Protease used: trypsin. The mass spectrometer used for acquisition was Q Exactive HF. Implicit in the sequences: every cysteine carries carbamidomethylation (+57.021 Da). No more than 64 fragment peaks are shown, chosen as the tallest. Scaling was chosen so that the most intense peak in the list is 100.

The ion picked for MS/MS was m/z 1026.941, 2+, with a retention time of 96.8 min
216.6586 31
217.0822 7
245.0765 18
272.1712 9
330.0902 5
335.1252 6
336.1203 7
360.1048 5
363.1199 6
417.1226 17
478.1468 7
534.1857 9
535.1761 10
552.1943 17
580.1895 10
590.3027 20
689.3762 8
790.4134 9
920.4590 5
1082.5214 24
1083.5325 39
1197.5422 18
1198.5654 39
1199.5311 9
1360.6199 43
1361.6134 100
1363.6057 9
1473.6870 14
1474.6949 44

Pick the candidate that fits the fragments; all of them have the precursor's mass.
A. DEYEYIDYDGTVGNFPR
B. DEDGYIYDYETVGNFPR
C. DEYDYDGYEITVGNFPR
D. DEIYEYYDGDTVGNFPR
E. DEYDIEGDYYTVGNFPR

Answer: B

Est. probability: 99%
Ion assignments: 217.0822 [a2] | 245.0765 [b2] | 272.1712 [y2] | 336.1203 [int(DGY)] | 360.1048 [b3] | 417.1226 [b4] | 552.1943 [a5] | 580.1895 [b5] | 590.3027 [y5] | 689.3762 [y6] | 790.4134 [y7] | 1082.5214 [y9] | 1197.5422 [y10] | 1360.6199 [y11] | 1473.6870 [y12]